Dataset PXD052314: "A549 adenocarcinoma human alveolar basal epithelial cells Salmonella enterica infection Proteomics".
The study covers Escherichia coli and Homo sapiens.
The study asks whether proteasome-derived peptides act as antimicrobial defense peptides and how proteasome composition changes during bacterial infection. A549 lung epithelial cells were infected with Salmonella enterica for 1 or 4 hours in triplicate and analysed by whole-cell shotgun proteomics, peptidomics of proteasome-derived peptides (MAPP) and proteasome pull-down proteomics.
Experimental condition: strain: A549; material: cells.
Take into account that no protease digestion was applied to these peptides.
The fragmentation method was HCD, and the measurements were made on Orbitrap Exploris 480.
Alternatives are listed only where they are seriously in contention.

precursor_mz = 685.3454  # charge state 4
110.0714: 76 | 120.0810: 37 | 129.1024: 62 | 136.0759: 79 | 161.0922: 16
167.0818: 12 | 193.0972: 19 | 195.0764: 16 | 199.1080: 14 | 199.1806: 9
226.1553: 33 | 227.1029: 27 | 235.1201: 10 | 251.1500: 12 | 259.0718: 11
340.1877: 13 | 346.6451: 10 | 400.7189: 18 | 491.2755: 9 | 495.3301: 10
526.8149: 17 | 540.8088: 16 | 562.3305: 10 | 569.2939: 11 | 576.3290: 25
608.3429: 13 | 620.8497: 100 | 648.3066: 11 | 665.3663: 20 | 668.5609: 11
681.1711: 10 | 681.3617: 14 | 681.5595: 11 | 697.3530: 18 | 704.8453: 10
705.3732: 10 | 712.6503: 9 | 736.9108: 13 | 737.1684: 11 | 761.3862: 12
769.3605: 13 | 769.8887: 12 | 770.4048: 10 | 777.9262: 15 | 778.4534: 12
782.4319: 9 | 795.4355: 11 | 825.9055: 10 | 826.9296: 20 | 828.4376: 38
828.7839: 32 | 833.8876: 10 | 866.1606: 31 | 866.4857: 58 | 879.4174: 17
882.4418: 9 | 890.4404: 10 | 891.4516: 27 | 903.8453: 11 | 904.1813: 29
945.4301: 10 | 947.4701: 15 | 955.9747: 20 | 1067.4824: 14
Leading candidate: PKGPVEGYEENEEFLRTMHHLLL
Chance of being right: 90%
Mods: none
Formula: C123H188N32O37S
Precursor mass error: -0.3 ppm
Share of listed intensity explained: 32%
Protein match: Multifunctional methyltransferase subunit TRM112-like protein (TRMT112, Q9UI30)
Species: Homo sapiens
Residues the ladder does not order: P1-K2, G3-E6, N11-H19, H20-L23
Identified fragments: {"immonium Y": 136.0759, "immonium H": 110.0714, "b8+": 828.4376, "immonium F": 120.0810, "b2+": 226.1553, "y14++": 891.4516, "y13++": 826.9296, "y15++": 955.9747, "b7+": 665.3663, "y15-NH3++": 947.4701, "b6+": 608.3429, "y12-NH3++": 761.3862, "y4+": 495.3301, "y14-H2O++": 882.4418}